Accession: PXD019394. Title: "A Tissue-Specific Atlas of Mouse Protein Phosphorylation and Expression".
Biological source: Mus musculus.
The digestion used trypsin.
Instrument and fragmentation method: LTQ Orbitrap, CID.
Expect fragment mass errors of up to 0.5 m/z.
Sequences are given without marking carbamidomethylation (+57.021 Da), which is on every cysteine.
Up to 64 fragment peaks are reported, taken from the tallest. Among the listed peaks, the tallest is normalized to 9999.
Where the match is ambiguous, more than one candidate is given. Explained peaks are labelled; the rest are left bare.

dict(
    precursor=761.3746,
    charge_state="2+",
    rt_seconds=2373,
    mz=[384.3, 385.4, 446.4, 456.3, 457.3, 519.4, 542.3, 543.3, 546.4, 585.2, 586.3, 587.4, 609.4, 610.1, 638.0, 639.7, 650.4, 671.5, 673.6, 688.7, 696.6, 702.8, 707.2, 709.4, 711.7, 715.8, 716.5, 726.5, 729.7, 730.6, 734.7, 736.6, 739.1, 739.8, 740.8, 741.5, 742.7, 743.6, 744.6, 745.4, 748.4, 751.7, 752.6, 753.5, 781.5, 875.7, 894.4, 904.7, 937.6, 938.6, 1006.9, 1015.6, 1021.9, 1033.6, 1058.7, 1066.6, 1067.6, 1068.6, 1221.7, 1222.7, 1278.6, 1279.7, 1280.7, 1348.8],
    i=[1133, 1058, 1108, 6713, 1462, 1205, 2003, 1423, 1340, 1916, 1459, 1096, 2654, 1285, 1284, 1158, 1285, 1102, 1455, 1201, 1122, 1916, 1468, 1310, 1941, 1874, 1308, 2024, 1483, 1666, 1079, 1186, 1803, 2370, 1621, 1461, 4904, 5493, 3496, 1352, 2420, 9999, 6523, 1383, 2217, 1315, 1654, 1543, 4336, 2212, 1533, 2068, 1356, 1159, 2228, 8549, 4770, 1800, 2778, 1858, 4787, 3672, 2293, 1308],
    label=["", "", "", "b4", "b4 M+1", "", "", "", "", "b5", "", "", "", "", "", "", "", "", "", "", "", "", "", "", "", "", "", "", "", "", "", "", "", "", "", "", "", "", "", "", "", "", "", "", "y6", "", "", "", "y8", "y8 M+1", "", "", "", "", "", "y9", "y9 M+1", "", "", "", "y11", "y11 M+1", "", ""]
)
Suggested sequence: SRPDEGVYICVAR, 90%
PTMs: only the fixed ones; Explained intensity: 27%; Bonds covered: 4 of 12; Protein's organism: Mus musculus; Precursor neutral mass: 1520.735 Da; Residues whose order the peaks leave open: S1-R2, P3-D4, G6-V7, Y8-R13